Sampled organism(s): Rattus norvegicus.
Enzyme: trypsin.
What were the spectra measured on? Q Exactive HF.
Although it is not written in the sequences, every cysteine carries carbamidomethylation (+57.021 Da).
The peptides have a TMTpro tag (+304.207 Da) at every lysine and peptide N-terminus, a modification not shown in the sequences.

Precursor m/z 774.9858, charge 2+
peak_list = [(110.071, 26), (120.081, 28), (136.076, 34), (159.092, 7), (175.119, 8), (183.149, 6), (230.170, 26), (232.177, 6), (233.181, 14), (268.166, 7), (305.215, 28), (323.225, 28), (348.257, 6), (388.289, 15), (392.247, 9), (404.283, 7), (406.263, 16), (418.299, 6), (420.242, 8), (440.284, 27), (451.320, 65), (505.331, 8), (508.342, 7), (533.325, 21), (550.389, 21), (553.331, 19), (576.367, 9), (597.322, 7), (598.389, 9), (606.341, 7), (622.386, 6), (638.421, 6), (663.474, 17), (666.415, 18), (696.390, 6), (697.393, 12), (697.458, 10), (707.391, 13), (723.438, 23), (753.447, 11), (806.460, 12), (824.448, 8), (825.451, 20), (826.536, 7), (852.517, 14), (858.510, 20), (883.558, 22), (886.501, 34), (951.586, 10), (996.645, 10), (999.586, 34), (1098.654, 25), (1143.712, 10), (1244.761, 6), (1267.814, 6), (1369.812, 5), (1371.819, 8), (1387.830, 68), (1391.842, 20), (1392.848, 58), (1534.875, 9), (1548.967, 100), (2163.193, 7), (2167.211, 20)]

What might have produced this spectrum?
{"TFLGYLVK": "99%"}

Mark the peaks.
120.081 -> imm. F, 136.076 -> imm. Y, 305.215 -> intact tag, 406.263 -> b1, 451.320 -> y1, 550.389 -> y2, 553.331 -> b2, 638.421 -> a3, 663.474 -> y3, 666.415 -> b3, 723.438 -> b4, 826.536 -> y4, 858.510 -> a5, 883.558 -> y5, 886.501 -> b5, 996.645 -> y6, 999.586 -> b6, 1098.654 -> b7, 1143.712 -> y7, 1548.967 -> precursor

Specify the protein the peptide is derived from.
Ectopic P-granules 5 autophagy tethering factor (Epg5, A0A0G2JZ84), residues 1925 to 1932.